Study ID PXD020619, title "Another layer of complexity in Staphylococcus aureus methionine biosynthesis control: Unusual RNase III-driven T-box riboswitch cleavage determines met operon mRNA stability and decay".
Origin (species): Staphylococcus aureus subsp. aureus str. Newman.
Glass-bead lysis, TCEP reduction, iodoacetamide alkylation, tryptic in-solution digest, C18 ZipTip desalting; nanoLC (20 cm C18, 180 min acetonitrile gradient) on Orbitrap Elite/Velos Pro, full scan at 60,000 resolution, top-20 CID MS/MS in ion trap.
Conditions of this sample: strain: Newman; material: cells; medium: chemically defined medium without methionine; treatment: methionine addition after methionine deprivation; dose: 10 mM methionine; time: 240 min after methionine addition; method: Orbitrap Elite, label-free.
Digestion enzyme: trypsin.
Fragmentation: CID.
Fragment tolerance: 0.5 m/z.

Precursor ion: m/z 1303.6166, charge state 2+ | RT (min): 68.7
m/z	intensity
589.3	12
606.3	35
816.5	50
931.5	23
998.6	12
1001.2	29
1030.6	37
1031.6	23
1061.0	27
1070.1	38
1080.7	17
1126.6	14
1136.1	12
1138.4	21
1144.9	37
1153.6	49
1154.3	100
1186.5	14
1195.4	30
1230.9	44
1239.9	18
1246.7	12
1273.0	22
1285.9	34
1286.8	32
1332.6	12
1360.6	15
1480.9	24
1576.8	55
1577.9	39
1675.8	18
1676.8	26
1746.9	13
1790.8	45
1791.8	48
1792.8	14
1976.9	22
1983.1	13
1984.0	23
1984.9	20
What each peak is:
816.5 → y7
931.5 → y8 +D
1030.6 → y9 +V
1246.7 → y11 +TD
1480.9 → y13 +YA
1001.2 → y18^2
1153.6 → y21^2 +PAH
606.3 → b5
998.6 → b9
1126.6 → b10 +Q
1360.6 → b12 +YA
1576.8 → b14 +TD
1675.8 → b15 +V
1790.8 → b16 +D
1976.9 → b17 +W
1195.4 → b21^2
1230.9 → b22^2 +A
1984.0 → y18-NH3
589.3 → b5-NH3
1031.6 → y9 13C
1577.9 → b14 13C
1791.8 → b16 13C
1984.9 → y18-NH3 13C
Call: WNPAHPGTHQYATDVDWANINAK
P(correct): 0.99
Intensity explained: 60%
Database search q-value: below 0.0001